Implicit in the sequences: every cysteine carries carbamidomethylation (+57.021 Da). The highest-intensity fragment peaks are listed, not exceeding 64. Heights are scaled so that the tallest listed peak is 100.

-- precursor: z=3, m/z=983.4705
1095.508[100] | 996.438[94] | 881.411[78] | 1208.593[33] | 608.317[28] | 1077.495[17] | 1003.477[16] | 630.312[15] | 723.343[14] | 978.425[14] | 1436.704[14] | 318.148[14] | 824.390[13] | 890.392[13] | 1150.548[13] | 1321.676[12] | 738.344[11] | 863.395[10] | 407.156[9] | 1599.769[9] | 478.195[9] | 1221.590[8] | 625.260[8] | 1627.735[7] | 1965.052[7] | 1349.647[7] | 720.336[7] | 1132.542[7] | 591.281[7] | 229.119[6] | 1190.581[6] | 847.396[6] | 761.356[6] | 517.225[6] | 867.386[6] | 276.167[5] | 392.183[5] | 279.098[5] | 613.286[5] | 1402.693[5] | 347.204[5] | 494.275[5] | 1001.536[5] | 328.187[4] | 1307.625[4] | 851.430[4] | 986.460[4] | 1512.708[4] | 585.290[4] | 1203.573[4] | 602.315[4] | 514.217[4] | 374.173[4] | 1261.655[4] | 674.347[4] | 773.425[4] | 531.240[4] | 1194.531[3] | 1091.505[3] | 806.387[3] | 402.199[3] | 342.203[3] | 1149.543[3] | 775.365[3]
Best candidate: LDSTNVMELFAQYDLIVDGTDNFATR [very high]
Mods: none; Mass error: -0.4 ppm; Intensity explained: 84%; Bond coverage: 21 of 25; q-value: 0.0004; Organism: Streptomyces rimosus; Neutral mass: 2947.390 Da
Peak labels:
- 229.119: b2
- 276.167: y2
- 279.098: int. YD
- 328.187: int. IVD
- 342.203: int. DLI
- 347.204: y3
- 374.173: int. MEL
- 392.183: int. YDL
- 402.199: int. STNV
- 407.156: int. QYD
- 478.195: int. AQYD
- 494.275: y4
- 514.217: b5-NH3
- 531.240: b5
- 602.315: a6
- 608.317: y5
- 613.286: b6-NH3
- 630.312: b6
- 723.343: y6
- 761.356: b7
- 806.387: y7-H2O
- 824.390: y7
- 863.395: y8-H2O
- 881.411: y8
- 890.392: b8
- 978.425: y9-H2O
- 986.460: b9-NH3
- 996.438: y9
- 1003.477: b9
- 1077.495: y10-H2O
- 1095.508: y10
- 1132.542: b10-H2O
- 1150.548: b10
- 1190.581: y11-H2O
- 1203.573: b11-H2O
- 1208.593: y11
- 1221.590: b11
- 1321.676: y12
- 1349.647: b12
- 1436.704: y13
- 1512.708: b13
- 1599.769: y14
- 1627.735: b14

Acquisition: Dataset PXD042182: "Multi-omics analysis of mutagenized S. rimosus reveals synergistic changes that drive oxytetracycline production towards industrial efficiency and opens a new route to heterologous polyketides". The sample under study is from Streptomyces rimosus subsp. rimosus. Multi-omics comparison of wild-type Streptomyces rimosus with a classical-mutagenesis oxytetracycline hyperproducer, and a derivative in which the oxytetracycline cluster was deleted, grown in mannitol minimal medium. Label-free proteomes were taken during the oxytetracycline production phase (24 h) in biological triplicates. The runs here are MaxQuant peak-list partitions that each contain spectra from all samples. The digest was prepared with trypsin. The peptides were measured on Q Exactive HF. The peak lists were processed by MaxQuant, which moves fragments of known charge to their 1+ m/z.